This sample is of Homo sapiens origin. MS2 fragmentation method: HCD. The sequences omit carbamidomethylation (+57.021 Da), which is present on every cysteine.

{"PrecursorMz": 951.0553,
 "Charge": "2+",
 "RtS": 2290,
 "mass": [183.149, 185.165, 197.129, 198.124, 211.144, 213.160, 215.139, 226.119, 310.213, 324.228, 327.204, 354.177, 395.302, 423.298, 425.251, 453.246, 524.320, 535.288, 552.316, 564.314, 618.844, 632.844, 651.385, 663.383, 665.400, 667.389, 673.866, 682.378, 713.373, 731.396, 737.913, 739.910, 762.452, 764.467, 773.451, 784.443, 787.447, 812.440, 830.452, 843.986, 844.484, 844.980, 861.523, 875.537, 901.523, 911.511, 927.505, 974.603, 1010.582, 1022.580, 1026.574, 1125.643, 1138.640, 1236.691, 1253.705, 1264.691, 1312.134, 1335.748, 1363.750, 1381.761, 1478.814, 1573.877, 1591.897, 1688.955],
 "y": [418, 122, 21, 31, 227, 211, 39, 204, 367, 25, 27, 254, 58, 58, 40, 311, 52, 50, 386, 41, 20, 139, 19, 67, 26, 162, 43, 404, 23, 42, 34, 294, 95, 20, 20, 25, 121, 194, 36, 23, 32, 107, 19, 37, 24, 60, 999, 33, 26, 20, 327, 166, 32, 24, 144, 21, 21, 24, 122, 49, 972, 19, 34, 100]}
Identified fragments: 215.139 [y2]; 667.389 [y6]; 830.452 [y7]; 927.505 [y8]; 1026.574 [y9]; 1125.643 [y10]; 1253.705 [y11]; 1381.761 [y12]; 1478.814 [y13]; 739.910 [y13^2]; 1591.897 [y14]; 1688.955 [y15]; 844.980 [y15^2]; 901.523 [y16^2]; 213.160 [b2]; 310.213 [b3]; 423.298 [b4]; 875.537 [b8]; 974.603 [b9]; 843.986 [b15^2]; 197.129 [y2-H2O]; 425.251 [y4-NH3]; 618.844 [y11-NH3^2]; 731.396 [y13-NH3^2]; 185.165 [a2]; 395.302 [a4]; 183.149 [int(LP-CO)]; 198.124 [int(PQ-CO)]; 211.144 [int(LP)]; 226.119 [int(PQ)]; 324.228 [int(LPI)]; 327.204 [int(QVV)]; 354.177 [int(PQQ)]; 453.246 [int(PQQV)]; 552.316 [int(PQQVV)]; 564.314 [int(PIPQQ)]; 663.383 [int(PIPQQV)]; 713.373 [int(PYPQRA)]; 844.484 [b15^2 M+1]
Shortlist:
  VLPIPQQVVPYPQRAVP (99%)
Mods: none | Elemental formula: C90H145N23O22 | Monoisotopic mass: 1900.0935 Da | Matched intensity: 80% | Protein: Beta-casein (CSN2, P05814) | Residues: 176-192 | Organism: Homo sapiens | Residues whose order the peaks leave open: P12-A15, V16-P17